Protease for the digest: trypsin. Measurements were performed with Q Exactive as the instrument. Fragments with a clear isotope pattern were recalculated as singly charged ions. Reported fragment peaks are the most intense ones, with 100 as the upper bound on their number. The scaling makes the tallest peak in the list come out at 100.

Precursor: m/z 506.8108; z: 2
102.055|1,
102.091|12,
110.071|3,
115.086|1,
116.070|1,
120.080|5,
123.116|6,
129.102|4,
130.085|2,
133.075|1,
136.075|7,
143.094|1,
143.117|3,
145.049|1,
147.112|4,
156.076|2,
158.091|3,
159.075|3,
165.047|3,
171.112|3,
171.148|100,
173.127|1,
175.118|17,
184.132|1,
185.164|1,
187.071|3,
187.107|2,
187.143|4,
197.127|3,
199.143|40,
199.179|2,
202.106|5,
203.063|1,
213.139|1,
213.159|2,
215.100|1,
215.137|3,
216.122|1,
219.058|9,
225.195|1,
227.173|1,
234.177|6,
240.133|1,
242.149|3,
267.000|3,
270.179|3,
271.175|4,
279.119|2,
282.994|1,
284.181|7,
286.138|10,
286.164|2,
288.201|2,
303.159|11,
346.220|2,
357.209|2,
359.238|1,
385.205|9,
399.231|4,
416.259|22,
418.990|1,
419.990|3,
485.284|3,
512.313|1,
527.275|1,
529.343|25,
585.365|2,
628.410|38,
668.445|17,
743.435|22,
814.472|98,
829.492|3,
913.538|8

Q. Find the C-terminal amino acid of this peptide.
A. Arginine [R].

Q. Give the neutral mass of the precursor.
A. Neutral mass: 1011.607 Da; formula: (m/z − 1.00728) × 2.

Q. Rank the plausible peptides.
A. VVADVLGALR (high, 99%)

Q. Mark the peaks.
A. 171.15 is a2; 814.47 is y8; 199.14 is b2; 628.41 is y6; 529.34 is y5; 416.26 is y4; 743.44 is y7; 175.12 is y1; 286.14 is internal-VAD; 385.21 is b4; 913.54 is y9; 399.23 is y4-NH3; 271.18 is y2-NH3; 270.18 is b3; 242.15 is internal-LGA; 143.12 is internal-VA-CO; 171.11 is internal-VA; 159.08 is internal-AD-CO; 187.07 is internal-AD; 158.09 is y1-NH3; 288.20 is y2; 357.21 is a4; 213.16 is internal-VL; 187.11 is internal-DV-CO; 512.31 is y5-NH3; 185.16 is internal-VL-CO; 359.24 is y3; 215.10 is internal-DV

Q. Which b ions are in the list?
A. b2, b3 and b4.

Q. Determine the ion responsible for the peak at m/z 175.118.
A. The ion y1 gives the peak at m/z 175.118; it corresponds to the last residue (R), charge 1+.

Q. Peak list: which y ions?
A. y1, y2, y3, y4, y5, y6, y7, y8 and y9.

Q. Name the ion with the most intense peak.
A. m/z 171.148 is identified as a2, representing the first 2 residues (VV), charge 1+, minus CO.